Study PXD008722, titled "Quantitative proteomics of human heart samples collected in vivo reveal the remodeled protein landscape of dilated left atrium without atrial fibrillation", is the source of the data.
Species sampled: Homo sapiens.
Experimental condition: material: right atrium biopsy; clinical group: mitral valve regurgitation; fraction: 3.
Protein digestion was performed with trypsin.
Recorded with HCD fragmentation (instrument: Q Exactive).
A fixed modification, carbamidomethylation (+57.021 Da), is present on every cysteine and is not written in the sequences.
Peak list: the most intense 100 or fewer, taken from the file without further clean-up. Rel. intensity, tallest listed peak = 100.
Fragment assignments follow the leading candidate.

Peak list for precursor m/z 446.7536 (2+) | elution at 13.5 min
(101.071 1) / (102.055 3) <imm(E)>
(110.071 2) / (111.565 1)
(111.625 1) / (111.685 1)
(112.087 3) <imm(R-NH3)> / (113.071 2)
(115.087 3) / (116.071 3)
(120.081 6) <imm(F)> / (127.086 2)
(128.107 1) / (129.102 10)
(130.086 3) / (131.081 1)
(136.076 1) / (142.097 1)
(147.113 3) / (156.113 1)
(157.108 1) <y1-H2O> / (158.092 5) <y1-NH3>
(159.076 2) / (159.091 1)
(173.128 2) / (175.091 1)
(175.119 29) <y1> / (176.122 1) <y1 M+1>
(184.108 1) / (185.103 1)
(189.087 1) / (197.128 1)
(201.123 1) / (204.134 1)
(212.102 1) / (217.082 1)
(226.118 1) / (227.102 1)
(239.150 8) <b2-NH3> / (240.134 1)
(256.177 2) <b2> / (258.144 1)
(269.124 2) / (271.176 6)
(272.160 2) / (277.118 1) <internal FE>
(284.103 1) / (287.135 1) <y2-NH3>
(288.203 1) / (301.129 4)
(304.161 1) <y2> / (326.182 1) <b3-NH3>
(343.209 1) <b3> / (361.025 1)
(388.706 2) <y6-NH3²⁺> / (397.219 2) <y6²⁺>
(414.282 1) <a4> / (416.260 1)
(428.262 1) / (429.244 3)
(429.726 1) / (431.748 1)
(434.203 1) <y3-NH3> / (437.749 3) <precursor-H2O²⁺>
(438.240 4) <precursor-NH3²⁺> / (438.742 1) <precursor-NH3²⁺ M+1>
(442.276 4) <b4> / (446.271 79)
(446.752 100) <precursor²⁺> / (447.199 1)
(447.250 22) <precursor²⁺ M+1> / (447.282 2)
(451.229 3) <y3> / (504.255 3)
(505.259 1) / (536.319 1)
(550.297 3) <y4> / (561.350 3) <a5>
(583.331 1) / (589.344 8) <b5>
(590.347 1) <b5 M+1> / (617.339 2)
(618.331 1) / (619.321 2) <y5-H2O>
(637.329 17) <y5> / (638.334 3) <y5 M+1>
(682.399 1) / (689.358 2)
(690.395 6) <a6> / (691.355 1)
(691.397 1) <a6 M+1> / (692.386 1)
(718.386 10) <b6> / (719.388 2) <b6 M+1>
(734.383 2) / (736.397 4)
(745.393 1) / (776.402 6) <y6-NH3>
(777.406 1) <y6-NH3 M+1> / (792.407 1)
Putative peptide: VRSVFER
Est. probability: 99%
Also possible: n/a
PTMs: none; Molecular formula: C39H65N13O11; Mass error: -0.0 ppm; Matched intensity: 59%; Bonds covered: 6 of 6